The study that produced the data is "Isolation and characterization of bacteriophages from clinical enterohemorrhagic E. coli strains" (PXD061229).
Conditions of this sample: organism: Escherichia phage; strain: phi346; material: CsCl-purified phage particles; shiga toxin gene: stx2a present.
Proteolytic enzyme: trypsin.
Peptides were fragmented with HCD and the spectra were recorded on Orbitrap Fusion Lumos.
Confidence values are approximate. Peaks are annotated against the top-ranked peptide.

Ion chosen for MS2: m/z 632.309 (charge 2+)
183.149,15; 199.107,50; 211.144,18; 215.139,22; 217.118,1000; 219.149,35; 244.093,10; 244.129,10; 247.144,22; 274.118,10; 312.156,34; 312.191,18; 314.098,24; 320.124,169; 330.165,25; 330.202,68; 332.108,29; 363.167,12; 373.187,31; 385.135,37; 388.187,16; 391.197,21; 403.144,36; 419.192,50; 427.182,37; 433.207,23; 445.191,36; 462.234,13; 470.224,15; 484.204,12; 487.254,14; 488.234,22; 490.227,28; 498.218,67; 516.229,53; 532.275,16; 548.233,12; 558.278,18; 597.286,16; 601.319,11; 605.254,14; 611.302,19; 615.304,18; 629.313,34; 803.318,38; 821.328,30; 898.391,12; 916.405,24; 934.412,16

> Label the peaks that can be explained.
y2 +PT (217.118), y3 +L (330.202), b3 +GDF (320.124), b4 +V (419.192), b5 +A (490.227), b6 +D (605.254), b8 +DT (821.328), b9 +I (934.412), y2-H2O (199.107), y3-H2O (312.191), b8-H2O (803.318), b9-H2O (916.405), a4 (391.197), a5 (462.234), int. LP-CO (183.149), int. LP (211.144), int. TI (215.139), int. FV-CO (219.149), int. FV (247.144), int. DTI-H2O (312.156), int. DDT-H2O (314.098), int. DTI (330.165), int. DDT (332.108), int. ADDT (403.144), int. DFVA (433.207), int. DDTI (445.191)

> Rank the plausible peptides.
GDFVADDTILPT
Probability: 99%
Other candidates: -

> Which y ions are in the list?
y2 and y3.